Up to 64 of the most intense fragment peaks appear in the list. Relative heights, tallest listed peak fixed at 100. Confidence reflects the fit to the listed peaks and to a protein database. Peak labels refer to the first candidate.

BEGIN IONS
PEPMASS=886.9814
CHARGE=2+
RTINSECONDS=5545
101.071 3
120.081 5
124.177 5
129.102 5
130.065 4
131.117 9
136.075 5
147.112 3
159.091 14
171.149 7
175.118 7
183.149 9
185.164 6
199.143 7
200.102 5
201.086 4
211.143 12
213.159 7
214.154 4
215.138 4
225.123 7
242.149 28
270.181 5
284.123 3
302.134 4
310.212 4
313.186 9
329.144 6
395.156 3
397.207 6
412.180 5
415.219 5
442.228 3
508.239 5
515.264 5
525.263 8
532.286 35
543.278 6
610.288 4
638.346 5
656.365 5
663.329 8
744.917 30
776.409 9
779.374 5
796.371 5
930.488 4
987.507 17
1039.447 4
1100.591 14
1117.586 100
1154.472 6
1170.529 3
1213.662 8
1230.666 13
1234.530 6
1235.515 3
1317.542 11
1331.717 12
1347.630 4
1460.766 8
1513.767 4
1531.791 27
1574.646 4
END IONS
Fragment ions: y9 1117.586 | y4 532.286 | b2 242.149 | y13 1531.791 | y10 1230.666 | int(LP) 211.143 | y11 1331.717 | int(LP-CO) 183.149 | b3 313.186 | y6 776.409 | y5 663.329 | b5-H2O 525.263 | y12 1460.766 | y1 175.118 | b2-NH3 225.123 | b5 543.278 | int(QAE) 329.144 | Imm-Y 136.075 | b6-H2O 638.346 | b6 656.365 | int(AETL) 415.219 | y4-NH3 515.264 | int(QA) 200.102 | int(TL) 215.138 | a2 214.154 | int(AET) 302.134 | int(AE) 201.086 | int(AET-H2O) 284.123 | Imm-Q 101.071 | b4 442.228
Best match: IQAETLPMILMPPYR - highly likely
Modified residues: none
Molecular formula: C81H133N19O21S2
Calculated monoisotopic mass: 1771.9365 Da
Explained intensity: 61%
Cleavages seen: 9 of 14
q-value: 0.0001
From protein: RNA helicase (AXG93_1923s1700, A0A176VDJ7)
Position in protein: 171-185
Taxon: Marchantia polymorpha
Neutral mass: 1771.948 Da

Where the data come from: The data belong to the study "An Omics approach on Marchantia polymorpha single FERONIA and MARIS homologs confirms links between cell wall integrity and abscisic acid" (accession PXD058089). organism=Marchantia polymorpha. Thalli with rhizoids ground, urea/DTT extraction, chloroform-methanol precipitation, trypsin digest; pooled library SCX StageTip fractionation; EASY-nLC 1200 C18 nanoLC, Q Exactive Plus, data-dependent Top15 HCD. Experimental condition: run type: fraction series; material: thallus with rhizoids; pooled conditions: Tak-1, Tak-2, Mpfer-1, Mpmri-1; extract: strong cation exchange fractionation; fraction: SCX fraction 8. The enzyme used for digestion was trypsin. Fragmentation: HCD; instrument: Q Exactive Plus.